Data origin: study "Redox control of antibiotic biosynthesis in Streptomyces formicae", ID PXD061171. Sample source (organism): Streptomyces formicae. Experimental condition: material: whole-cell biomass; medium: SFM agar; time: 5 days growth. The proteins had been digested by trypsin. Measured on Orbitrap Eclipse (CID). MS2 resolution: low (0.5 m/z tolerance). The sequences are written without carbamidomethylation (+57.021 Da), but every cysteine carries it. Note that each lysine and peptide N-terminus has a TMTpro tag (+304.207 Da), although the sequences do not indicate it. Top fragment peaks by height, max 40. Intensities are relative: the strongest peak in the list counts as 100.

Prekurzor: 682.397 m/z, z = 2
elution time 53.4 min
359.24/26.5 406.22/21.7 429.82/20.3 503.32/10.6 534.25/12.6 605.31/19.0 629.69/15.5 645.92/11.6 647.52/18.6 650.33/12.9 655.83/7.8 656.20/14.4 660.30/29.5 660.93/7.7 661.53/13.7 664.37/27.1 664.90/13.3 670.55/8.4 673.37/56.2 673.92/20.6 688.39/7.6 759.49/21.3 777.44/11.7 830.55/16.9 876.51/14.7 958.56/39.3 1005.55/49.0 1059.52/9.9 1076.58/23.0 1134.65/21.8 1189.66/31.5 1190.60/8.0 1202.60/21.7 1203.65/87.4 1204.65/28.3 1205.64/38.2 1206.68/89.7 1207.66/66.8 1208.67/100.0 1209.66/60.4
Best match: TQAATVEALR
Confidence in the match: 99%
Mods: only the fixed ones
Elemental formula: C52[13C]7H103N15[15N]2O19
Calculated mass: 1362.7792 Da
Matched intensity: 33%
Precursor neutral mass: 1362.779 Da
Marked peaks:
673.37	parent-H2O 2+
1005.55	b7
958.56	y9
1189.66	b9
359.24	y3
1076.58	b8
406.22	b1
759.49	y7
605.31	b3
830.55	y8
876.51	b6
534.25	b2
777.44	b5
1059.52	b8-NH3
1190.60	b9 isotope
688.39	y6